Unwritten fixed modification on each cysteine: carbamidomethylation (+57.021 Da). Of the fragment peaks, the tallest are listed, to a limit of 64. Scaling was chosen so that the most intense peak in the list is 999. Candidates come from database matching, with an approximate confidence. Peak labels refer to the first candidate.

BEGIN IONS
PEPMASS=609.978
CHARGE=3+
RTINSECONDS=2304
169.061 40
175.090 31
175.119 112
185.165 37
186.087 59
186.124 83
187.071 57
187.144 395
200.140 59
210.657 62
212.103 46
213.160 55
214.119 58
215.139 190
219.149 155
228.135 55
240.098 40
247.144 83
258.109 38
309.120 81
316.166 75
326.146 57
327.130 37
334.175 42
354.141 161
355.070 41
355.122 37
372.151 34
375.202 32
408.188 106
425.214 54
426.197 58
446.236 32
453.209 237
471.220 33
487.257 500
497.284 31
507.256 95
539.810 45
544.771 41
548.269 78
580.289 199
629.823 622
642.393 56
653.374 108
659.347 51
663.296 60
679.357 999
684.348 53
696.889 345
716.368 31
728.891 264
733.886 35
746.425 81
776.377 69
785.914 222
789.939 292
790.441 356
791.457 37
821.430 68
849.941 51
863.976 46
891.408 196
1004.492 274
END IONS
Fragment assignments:
- y1, 175.119
- y3, 375.202
- y4, 446.236
- y8++, 487.257
- y9++, 544.771
- y10++, 580.289
- y11++, 629.823
- y12++, 679.357
- y13++, 728.891
- y14++, 785.914
- y15++, 821.430
- y16++, 849.941
- b2, 187.071
- b3, 258.109
- b4, 372.151
- b5, 471.220
- b2-H2O, 169.061
- b3-H2O, 240.098
- b4-H2O, 354.141
- b4-NH3, 355.122
- b5-H2O, 453.209
- internal AN, 186.087
- internal NV-CO, 186.124
- internal NV, 214.119
Assignment: EGANVVVADLREEAAER - firm
Formula: C75H126N24O29
Matched intensity: 50%
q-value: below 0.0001
Source protein: SDR family oxidoreductase (H16_A0743, Q0KDN0)
Measured neutral mass: 1826.912 Da
Stretches of unproven order: L10-E13, A15-E16

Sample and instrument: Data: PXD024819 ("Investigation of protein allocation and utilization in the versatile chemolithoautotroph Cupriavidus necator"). Species: Cupriavidus necator H16. The study asks how the chemolithoautotroph Cupriavidus necator H16 allocates its proteome across growth conditions. Cells were grown in chemostats limited by fructose, formate, succinate or ammonium, with the dilution (growth) rate raised stepwise from 0.05 to 0.25 per hour. Steady-state proteomes were quantified label-free and used to constrain a resource balance analysis model. The sample: strain: H16 (DSM 428); genome: GCA_000009285.2; material: whole cells; setting: chemostat steady state; medium: minimal medium, ammonium limitation (fructose carbon source); dilution rate: 0.20 per hour. Peptides were generated by digestion with trypsin. How were the spectra acquired? On Q Exactive HF, using HCD.